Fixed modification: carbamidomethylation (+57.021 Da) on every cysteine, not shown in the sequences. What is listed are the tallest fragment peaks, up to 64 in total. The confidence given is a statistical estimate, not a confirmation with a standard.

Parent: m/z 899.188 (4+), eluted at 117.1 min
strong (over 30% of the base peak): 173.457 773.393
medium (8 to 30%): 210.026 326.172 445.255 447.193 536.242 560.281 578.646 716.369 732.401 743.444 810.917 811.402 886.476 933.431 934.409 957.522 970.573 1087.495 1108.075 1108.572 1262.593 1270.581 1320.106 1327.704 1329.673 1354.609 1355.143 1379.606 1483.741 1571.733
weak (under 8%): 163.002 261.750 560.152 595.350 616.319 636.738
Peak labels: nothing assigned
What it could be: not identified

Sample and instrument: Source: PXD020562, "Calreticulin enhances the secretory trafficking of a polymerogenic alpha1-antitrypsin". The analysed material came from Homo sapiens. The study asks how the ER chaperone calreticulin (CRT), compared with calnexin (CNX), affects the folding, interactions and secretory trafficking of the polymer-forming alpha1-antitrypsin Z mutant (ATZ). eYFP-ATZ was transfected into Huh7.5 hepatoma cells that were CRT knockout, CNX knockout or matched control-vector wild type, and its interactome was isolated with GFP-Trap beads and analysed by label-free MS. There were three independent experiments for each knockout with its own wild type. Sample conditions: strain: Huh7.5; material: hepatoma cells; treatment: transfected with eYFP-ATZ; extract: GFP-Trap pull-down of eYFP-ATZ. The digest was prepared with trypsin. Fragmentation was carried out by HCD.